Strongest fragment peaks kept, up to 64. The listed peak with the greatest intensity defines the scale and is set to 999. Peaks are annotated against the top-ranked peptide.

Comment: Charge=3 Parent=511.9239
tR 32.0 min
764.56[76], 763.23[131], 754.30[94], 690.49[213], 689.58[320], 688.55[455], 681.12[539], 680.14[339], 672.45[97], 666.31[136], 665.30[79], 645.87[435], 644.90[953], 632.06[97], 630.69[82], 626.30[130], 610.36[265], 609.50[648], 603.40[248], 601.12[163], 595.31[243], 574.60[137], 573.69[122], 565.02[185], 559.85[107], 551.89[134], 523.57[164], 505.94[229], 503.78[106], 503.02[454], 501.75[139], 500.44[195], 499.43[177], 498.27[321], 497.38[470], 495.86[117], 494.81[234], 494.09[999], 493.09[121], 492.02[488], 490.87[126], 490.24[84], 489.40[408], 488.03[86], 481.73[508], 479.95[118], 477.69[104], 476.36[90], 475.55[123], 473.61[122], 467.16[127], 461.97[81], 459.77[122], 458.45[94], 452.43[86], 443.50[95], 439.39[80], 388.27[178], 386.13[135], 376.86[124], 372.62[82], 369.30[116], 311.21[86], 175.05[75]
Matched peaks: {"y1": 175.05, "y4": 388.27, "y5": 489.40, "y6": 603.40, "b6 2+": 523.57, "b8 2+": 609.50, "b9 2+": 644.90, "b10 2+": 680.14, "y5 isotope": 490.24}
Proposed peptide: [TMT6plex]-RPC[Carbamidomethyl]QC[Carbamidomethyl]NTAAAR - secure
Mass error: -0.3 ppm
Matched intensity: 22%
Bond coverage: 6 of 10
Protein match: Scavenger receptor class F member 1 (SCARF1, Q14162)
Location: 161-171
Organism: Homo sapiens
Precursor neutral mass: 1532.750 Da

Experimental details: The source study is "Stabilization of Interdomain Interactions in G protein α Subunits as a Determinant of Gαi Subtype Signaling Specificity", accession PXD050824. Material from Homo sapiens was analysed. Proteolysis: trypsin. Run on Orbitrap Fusion, fragmented with CID. The fragment scans are low resolution (about ±0.5 m/z).